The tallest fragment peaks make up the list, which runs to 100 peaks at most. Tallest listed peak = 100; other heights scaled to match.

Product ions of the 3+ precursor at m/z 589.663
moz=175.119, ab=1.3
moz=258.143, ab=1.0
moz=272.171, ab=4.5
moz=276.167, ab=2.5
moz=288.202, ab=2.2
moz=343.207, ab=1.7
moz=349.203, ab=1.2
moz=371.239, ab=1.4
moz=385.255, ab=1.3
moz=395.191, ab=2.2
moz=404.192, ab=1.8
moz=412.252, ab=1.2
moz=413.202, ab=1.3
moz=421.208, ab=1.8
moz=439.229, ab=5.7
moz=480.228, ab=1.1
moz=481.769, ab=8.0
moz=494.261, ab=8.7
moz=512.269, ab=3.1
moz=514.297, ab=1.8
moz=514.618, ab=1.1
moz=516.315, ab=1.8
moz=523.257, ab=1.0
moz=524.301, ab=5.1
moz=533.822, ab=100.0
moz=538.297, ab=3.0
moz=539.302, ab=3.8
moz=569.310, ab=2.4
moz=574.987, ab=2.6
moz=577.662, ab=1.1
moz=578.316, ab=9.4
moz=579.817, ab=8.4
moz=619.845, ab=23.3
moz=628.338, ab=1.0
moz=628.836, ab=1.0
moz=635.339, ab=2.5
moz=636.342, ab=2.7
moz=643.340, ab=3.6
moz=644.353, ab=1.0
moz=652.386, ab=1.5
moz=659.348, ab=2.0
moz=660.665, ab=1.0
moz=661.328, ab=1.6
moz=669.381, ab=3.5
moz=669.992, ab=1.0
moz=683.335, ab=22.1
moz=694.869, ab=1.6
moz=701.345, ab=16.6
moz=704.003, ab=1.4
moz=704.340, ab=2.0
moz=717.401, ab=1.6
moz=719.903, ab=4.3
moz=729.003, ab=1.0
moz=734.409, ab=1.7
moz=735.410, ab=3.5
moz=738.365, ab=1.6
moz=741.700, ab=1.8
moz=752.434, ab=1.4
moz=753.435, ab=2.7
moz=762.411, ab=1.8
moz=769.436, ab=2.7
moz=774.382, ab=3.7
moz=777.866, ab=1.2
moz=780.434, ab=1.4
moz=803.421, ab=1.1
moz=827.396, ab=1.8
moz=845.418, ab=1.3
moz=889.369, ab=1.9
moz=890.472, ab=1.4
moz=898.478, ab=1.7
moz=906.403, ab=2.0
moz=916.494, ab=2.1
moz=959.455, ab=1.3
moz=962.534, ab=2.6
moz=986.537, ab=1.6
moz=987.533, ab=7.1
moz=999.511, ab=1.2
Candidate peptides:
#1 QTVTVGDPRVPEVLTR (strong)
Molecular formula: C76H131N23O25; Calculated monoisotopic mass: 1765.9686 Da; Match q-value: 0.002; Order not fixed by the main ion series: Q1-T2, G6-D7, P8-L14
Identified fragments: 175.119 -> y(1) +R, 276.167 -> y(2) +T, 533.822 -> y(9)^2, 619.845 -> y(11)^2 +GD, 669.381 -> y(12)^2 +V, 719.903 -> y(13)^2 +T, 769.436 -> y(14)^2 +V, 701.345 -> b(7), 371.239 -> y(3)-H2O, 413.202 -> b(4)-NH3, 512.269 -> b(5)-NH3, 683.335 -> b(7)-H2O, 258.143 -> int TVG

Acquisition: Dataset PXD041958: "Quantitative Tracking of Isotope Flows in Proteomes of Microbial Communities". Sample conditions: organism: acid mine drainage microbial community; material: biofilm; time: time point 0; setting: laboratory bioreactor, 40 °C, aerobic. Proteins were cut into peptides with trypsin. Instrument: LTQ Orbitrap Velos (fragmentation by CID).